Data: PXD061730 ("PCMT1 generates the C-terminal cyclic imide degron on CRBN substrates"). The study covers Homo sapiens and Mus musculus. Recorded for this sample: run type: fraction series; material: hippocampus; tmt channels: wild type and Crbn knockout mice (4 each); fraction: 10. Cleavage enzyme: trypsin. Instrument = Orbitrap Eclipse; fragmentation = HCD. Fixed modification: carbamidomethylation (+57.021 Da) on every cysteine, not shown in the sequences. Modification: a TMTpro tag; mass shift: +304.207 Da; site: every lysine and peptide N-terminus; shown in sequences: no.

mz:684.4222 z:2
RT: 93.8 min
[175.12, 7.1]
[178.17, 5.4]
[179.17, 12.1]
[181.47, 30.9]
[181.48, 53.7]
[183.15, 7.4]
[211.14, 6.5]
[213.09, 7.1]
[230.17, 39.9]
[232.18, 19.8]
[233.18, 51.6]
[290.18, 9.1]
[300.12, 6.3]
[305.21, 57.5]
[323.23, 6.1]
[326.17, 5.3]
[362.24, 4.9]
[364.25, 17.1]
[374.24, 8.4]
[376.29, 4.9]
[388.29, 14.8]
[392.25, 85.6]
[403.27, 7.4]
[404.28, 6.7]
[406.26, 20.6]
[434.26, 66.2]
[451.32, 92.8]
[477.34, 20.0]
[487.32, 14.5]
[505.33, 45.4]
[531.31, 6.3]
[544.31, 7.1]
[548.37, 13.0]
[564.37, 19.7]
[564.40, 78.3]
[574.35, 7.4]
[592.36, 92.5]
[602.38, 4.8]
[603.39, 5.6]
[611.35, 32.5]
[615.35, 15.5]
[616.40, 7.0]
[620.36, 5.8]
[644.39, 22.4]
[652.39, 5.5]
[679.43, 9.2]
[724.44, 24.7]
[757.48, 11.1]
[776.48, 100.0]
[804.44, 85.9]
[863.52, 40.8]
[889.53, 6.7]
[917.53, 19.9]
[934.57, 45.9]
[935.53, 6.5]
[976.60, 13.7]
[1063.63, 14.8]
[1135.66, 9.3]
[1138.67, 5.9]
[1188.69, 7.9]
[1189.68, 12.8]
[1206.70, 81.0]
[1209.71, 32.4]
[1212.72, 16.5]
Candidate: SLSPDLK
Conf.: 90%
Other possibilities: none
Chemical formula: C49[13C]14H108N10[15N]4O18; Calculated monoisotopic mass: 1366.8317 Da; Matched intensity: 51%; Cleavages seen: 6 of 6; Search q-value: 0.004; Specificity: one end was not made by the enzyme
Peaks accounted for:
internal PD 213.09
internal SPD 300.12
intact tag 305.21
internal PDL 326.17
a1 364.25
b1 392.25
y1 451.32
a2 477.34
b2-H2O 487.32
b2 505.33
a3 564.37
y2 564.40
b3-H2O 574.35
b3 592.36
y3 679.43
y4 776.48
b5 804.44
y5 863.52
a6 889.53
b6 917.53
y6 976.60